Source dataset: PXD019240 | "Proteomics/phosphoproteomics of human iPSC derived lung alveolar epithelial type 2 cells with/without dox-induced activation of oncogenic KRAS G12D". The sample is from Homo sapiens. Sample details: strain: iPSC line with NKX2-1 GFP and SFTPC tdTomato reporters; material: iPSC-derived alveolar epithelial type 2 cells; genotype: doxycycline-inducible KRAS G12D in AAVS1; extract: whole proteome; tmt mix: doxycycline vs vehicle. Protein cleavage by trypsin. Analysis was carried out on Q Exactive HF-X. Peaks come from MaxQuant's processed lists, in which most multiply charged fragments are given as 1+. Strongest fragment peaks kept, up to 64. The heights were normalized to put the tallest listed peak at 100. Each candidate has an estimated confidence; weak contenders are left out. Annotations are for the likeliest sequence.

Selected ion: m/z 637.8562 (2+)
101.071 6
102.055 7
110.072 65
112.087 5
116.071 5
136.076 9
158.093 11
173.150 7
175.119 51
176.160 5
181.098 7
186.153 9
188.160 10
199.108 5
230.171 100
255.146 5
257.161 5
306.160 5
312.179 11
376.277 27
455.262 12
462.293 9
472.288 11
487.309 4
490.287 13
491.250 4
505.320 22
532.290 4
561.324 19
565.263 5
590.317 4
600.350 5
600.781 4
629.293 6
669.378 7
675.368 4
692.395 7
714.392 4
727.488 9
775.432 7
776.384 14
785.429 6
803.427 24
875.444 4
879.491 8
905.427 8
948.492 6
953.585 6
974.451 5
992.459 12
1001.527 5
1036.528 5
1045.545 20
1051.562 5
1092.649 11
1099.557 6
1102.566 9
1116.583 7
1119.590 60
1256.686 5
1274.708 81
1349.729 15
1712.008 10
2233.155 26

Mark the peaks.
175.12 (y1 +R) | 472.29 (y4 +PTV) | 600.35 (y5 +Q) | 714.39 (y6 +N) | 785.43 (y7 +A) | 948.49 (y8 +Y) | 490.29 (b2 +[TMT6plex]-PY) | 561.32 (b3 +A) | 675.37 (b4 +N) | 803.43 (b5 +Q) | 1001.53 (b7 +PT) | 158.09 (y1-NH3) | 257.16 (y2-NH3) | 455.26 (y4-NH3) | 462.29 (a2) | 775.43 (a5) | 1274.71 (precursor) | 101.07 (imm Q) | 112.09 (imm R-NH3) | 136.08 (imm Y) | 230.17 (cleaved tag)

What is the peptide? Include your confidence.
1. [TMT6plex]-PYANQPTVR, 99%